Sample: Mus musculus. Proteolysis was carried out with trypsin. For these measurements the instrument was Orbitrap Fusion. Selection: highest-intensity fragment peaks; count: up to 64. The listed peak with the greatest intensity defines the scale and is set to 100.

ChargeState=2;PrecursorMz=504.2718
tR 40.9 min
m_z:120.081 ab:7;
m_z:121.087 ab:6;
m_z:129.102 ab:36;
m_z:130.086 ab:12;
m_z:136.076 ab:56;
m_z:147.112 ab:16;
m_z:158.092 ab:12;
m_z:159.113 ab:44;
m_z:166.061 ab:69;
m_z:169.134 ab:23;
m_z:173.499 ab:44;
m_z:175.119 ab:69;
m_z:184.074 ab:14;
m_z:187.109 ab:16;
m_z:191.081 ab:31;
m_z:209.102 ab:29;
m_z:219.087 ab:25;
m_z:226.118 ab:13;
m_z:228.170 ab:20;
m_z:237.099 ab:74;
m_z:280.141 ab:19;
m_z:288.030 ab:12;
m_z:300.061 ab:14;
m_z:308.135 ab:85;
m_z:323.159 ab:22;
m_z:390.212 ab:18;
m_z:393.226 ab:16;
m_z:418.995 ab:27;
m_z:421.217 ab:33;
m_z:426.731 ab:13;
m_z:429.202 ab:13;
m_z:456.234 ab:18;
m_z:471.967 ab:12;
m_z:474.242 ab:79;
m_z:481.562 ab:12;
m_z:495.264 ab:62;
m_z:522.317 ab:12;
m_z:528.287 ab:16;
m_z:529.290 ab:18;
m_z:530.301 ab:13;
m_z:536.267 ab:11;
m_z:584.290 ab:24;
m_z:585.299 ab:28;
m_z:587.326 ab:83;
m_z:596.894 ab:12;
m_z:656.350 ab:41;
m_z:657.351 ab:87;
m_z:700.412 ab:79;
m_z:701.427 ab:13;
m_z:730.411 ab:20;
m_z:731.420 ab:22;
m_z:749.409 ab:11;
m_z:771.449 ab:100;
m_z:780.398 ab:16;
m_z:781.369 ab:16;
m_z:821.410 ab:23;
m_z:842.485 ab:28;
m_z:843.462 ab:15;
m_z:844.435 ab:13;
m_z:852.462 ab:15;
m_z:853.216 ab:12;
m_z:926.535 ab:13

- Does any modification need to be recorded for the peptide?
  Yes, list formylation on the N-terminus.

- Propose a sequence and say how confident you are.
  - (+27.99)-HAALLGGGQR: 90%

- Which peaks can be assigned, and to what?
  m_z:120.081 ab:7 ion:n/a;
m_z:121.087 ab:6 ion:n/a;
m_z:129.102 ab:36 ion:n/a;
m_z:130.086 ab:12 ion:n/a;
m_z:136.076 ab:56 ion:n/a;
m_z:147.112 ab:16 ion:n/a;
m_z:158.092 ab:12 ion:y1-NH3;
m_z:159.113 ab:44 ion:n/a;
m_z:166.061 ab:69 ion:b1;
m_z:169.134 ab:23 ion:n/a;
m_z:173.499 ab:44 ion:n/a;
m_z:175.119 ab:69 ion:y1;
m_z:184.074 ab:14 ion:n/a;
m_z:187.109 ab:16 ion:n/a;
m_z:191.081 ab:31 ion:n/a;
m_z:209.102 ab:29 ion:a2;
m_z:219.087 ab:25 ion:b2-H2O;
m_z:226.118 ab:13 ion:n/a;
m_z:228.170 ab:20 ion:n/a;
m_z:237.099 ab:74 ion:b2;
m_z:280.141 ab:19 ion:a3;
m_z:288.030 ab:12 ion:n/a;
m_z:300.061 ab:14 ion:n/a;
m_z:308.135 ab:85 ion:b3;
m_z:323.159 ab:22 ion:n/a;
m_z:390.212 ab:18 ion:n/a;
m_z:393.226 ab:16 ion:a4;
m_z:418.995 ab:27 ion:n/a;
m_z:421.217 ab:33 ion:b4;
m_z:426.731 ab:13 ion:n/a;
m_z:429.202 ab:13 ion:n/a;
m_z:456.234 ab:18 ion:n/a;
m_z:471.967 ab:12 ion:n/a;
m_z:474.242 ab:79 ion:y5;
m_z:481.562 ab:12 ion:n/a;
m_z:495.264 ab:62 ion:parent-H2O²⁺;
m_z:522.317 ab:12 ion:n/a;
m_z:528.287 ab:16 ion:n/a;
m_z:529.290 ab:18 ion:n/a;
m_z:530.301 ab:13 ion:n/a;
m_z:536.267 ab:11 ion:n/a;
m_z:584.290 ab:24 ion:n/a;
m_z:585.299 ab:28 ion:n/a;
m_z:587.326 ab:83 ion:y6;
m_z:596.894 ab:12 ion:n/a;
m_z:656.350 ab:41 ion:n/a;
m_z:657.351 ab:87 ion:n/a;
m_z:700.412 ab:79 ion:y7;
m_z:701.427 ab:13 ion:n/a;
m_z:730.411 ab:20 ion:n/a;
m_z:731.420 ab:22 ion:n/a;
m_z:749.409 ab:11 ion:n/a;
m_z:771.449 ab:100 ion:y8;
m_z:780.398 ab:16 ion:n/a;
m_z:781.369 ab:16 ion:n/a;
m_z:821.410 ab:23 ion:n/a;
m_z:842.485 ab:28 ion:y9;
m_z:843.462 ab:15 ion:n/a;
m_z:844.435 ab:13 ion:n/a;
m_z:852.462 ab:15 ion:n/a;
m_z:853.216 ab:12 ion:n/a;
m_z:926.535 ab:13 ion:n/a

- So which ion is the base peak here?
  That peak, m/z 771.449, is y8: the last 8 residues (ALLGGGQR), charge 1+.

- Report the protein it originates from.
  Propionyl-CoA carboxylase beta chain, mitochondrial (Pccb, Q99MN9), residues 46 to 55.

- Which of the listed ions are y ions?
  y1, y5, y6, y7, y8 and y9.